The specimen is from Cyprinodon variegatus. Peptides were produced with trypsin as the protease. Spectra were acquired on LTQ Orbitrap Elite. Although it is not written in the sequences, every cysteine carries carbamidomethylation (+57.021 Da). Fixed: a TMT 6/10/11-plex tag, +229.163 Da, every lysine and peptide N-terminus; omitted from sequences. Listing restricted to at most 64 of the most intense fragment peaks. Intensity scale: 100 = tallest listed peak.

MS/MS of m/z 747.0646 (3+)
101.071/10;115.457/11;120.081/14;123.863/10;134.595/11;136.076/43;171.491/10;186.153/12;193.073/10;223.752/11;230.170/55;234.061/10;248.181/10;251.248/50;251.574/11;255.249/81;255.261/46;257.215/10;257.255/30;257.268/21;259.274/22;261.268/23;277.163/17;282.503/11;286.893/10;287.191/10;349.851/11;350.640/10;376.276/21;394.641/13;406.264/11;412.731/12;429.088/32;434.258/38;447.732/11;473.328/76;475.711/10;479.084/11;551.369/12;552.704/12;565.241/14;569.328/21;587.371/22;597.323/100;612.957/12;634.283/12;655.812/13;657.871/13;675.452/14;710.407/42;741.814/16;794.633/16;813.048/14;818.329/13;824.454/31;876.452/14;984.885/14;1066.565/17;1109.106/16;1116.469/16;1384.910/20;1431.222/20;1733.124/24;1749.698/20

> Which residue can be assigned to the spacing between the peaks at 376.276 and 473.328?
The gap amounts to 97.052; the matching residue is proline (P) at residue mass 97.053.

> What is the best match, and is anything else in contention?
GFYLNQSTTYTFNPK
Probability: 99%

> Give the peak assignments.
Q immonium (101.07), F immonium (120.08), Y immonium (136.08), tag ion (230.17), b1 (287.19), y1 (376.28), a2 (406.26), b2 (434.26), y2 (473.33), a3 (569.33), y3 (587.37), b3 (597.32), b4 (710.41), b5 (824.45)